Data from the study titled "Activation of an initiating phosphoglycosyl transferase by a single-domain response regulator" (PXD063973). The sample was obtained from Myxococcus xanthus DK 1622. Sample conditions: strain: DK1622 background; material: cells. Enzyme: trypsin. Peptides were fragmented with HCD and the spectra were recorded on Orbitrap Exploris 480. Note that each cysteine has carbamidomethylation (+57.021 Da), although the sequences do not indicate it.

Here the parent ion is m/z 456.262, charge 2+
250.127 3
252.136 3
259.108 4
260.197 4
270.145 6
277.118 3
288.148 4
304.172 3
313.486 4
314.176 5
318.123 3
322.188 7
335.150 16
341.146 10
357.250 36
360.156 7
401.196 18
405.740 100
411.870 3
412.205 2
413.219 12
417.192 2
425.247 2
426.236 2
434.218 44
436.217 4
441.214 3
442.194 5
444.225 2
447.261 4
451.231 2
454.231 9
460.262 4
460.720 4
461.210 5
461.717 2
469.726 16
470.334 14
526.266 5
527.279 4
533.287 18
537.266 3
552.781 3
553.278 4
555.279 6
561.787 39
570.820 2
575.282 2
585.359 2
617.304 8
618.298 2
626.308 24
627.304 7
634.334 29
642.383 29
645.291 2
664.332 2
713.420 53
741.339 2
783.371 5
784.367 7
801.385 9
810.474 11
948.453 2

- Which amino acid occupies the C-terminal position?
  Lysine, i.e. K.

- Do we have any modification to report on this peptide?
  The answer is no.

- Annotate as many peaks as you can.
  260.197 [y2 +LK], 357.250 [y3 +P], 470.334 [y4 +I], 585.359 [y5 +D], 642.383 [y6 +G], 713.420 [y7 +A], 810.474 [y8 +P], 405.740 [y8^2+], 270.145 [b3 +TPA], 442.194 [b5 +GD], 555.279 [b6 +I], 252.136 [b3-18], 537.266 [b6-18], 527.279 [a6], 447.261 [parent-18^2+], 341.146 [internal PAGD], 454.231 [internal PAGDI]

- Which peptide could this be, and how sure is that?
  TPAGDIPLK
Confidence in the match: secure
Also possible: -

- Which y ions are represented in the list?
  y2, y3, y4, y5, y6, y7 and y8.